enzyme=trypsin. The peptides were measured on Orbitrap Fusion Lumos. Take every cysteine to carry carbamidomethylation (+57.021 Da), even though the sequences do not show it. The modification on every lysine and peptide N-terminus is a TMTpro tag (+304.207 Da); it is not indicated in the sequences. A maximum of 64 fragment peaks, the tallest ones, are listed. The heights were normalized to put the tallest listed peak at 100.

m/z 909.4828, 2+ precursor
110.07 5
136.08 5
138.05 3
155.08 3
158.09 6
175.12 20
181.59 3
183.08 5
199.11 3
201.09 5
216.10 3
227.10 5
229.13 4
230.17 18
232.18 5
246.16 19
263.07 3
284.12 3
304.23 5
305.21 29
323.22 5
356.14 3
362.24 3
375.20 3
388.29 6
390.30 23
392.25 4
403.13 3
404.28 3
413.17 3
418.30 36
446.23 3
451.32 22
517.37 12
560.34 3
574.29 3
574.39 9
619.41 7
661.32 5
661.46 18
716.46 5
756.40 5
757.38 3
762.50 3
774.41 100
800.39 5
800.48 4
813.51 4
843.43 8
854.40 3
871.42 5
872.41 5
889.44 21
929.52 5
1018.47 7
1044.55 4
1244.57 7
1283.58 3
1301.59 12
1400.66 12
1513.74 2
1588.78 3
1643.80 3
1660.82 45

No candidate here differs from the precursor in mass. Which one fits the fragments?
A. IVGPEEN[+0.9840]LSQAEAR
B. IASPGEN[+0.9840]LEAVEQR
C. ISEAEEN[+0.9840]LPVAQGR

IVGPEEN[+0.9840]LSQAEAR, candidate A. The b and y ion matches total 18 for A, 3 for B and 3 for C.

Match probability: 0.99
Assigned peaks:
m/z 155.08: internal GP
m/z 158.09: y1-NH3
m/z 175.12: y1
m/z 183.08: internal AE-H2O
m/z 199.11: internal PE-CO
m/z 201.09: internal AE
m/z 216.10: internal SQ
m/z 227.10: internal PE
m/z 229.13: y2-NH3
m/z 246.16: y2
m/z 284.12: internal GPE
m/z 305.21: intact tag
m/z 356.14: internal PEE
m/z 375.20: y3
m/z 390.30: a1
m/z 413.17: internal GPEE
m/z 418.30: b1
m/z 446.23: y4
m/z 517.37: b2
m/z 574.29: y5
m/z 574.39: b3
m/z 661.32: y6
m/z 756.40: y7-H2O
m/z 757.38: y7-NH3
m/z 774.41: y7
m/z 800.48: b5
m/z 871.42: y8-H2O
m/z 872.41: y8-NH3
m/z 889.44: y8
m/z 929.52: b6
m/z 1018.47: y9
m/z 1044.55: b7
m/z 1244.57: y11
m/z 1283.58: y12-H2O
m/z 1301.59: y12
m/z 1400.66: y13